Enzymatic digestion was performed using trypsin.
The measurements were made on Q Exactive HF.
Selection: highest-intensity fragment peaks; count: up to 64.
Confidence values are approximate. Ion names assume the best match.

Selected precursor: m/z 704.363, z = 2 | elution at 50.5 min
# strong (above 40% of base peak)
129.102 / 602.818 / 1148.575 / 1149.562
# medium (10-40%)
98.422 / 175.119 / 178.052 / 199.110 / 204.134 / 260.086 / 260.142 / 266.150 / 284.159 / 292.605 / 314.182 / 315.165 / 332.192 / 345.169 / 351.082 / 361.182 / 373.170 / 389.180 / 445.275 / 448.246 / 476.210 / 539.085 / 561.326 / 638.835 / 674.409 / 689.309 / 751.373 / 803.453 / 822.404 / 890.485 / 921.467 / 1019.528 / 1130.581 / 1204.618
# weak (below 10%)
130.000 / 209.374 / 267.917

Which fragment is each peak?
y1 +R	175.119
y4 +SVS	448.246
y5 +I	561.326
y6 +I	674.409
y7 +E	803.453
y8 +S	890.485
y9 +E	1019.528
y10 +E	1148.575
y11^2 +K	638.835
b2 +MK	260.142
b3 +E	389.180
a3	361.182

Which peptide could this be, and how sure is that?
1) MKEESEIISVSR 99%